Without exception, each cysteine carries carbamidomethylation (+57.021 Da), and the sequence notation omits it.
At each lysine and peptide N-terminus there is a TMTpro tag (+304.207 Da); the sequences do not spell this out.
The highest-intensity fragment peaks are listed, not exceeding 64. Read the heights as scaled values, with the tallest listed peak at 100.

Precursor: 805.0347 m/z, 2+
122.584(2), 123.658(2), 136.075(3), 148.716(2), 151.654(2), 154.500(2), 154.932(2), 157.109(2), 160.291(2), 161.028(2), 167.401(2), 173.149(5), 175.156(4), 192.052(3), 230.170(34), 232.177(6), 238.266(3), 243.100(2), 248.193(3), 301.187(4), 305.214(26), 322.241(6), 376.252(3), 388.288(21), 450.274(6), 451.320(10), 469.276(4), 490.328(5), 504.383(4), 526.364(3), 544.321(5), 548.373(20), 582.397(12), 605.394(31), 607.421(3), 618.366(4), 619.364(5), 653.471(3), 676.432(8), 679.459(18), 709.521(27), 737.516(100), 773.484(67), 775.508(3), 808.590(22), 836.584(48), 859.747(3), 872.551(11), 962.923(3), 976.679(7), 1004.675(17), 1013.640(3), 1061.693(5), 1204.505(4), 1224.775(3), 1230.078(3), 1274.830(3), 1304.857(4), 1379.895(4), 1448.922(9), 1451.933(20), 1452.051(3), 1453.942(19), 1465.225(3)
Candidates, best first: {"KVPAGPK": "99%"}
PTMs: only the fixed ones
Elemental formula: C56[13C]21H132N12[15N]6O17
Share of listed intensity explained: 59%
Bonds covered: 6 of 6
From protein: Large ribosomal subunit protein uL30 (Rpl7, P14148)
Protein positions: 21-27
Taxon: Mus musculus
Precursor neutral mass: 1608.055 Da
Stretches of unproven order: none
Peak identities:
737.516 → b1
773.484 → y5
836.584 → b2
605.394 → y3
709.521 → a1
305.214 → tag ion
808.590 → a2
548.373 → y2
1004.675 → b4
872.551 → y6
451.320 → y1
676.432 → y4
976.679 → a4
1061.693 → b5

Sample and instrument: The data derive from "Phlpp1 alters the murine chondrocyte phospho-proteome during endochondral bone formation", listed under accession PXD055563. Sample organism: Mus musculus. Sample conditions: material: chondrocytes; extract: total protein (unenriched); fraction: 08. Enzyme: trypsin. Spectra were acquired on Orbitrap Fusion Lumos.